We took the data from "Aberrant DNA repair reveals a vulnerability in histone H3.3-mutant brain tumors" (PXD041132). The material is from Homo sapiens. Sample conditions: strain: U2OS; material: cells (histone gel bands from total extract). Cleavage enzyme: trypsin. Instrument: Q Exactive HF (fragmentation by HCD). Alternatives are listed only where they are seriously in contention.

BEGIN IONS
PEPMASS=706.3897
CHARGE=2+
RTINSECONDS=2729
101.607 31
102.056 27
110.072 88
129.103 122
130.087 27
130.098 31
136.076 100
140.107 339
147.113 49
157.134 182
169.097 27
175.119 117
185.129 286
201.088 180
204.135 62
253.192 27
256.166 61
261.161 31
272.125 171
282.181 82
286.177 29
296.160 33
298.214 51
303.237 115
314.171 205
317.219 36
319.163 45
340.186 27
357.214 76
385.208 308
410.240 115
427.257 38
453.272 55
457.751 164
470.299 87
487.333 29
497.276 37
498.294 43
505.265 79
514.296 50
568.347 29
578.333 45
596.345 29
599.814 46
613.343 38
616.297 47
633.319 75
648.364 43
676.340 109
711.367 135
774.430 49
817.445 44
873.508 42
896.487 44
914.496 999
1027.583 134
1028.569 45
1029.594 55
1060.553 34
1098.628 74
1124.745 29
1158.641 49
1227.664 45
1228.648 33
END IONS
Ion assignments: 147.113: y1 +K | 204.135: y2 +G | 319.163: y3 +D | 505.265: y5 +SV | 633.319: y6 +Q | 817.445: y7 +K(prop) | 914.496: y8 +P | 457.751: y8++ | 1027.583: y9 +L | 514.296: y9++ | 1098.628: y10 +A | 1227.664: y11 +E | 185.129: b2 +LA | 314.171: b3 +E | 385.208: b4 +A | 498.294: b5 +L | 129.103: y1-H2O | 130.087: y1-NH3 | 616.297: y6-NH3 | 896.487: y8-H2O | 296.160: b3-H2O | 157.134: a2 | 286.177: a3 | 357.214: a4 | 470.299: a5 | 201.088: int AE | 272.125: int AEA | 282.181: int PK(prop) | 410.240: int PK(prop)Q | 497.276: int PK(prop)QS | 596.345: int PK(prop)QSV | 711.367: int PK(prop)QSVD | 102.056: E immonium
Plausible peptides:
1. LAEALPK(prop)QSVDGK, probability 0.90
Theoretical neutral mass: 1410.7718 Da
Precursor mass error: -5.0 ppm
Matched intensity: 69%
Cleavages seen: 10 of 12
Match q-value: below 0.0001
Protein: Transcription factor BTF3 (BTF3, P20290)
Species: Homo sapiens
Order taken from the database: L1-A2, S9-V10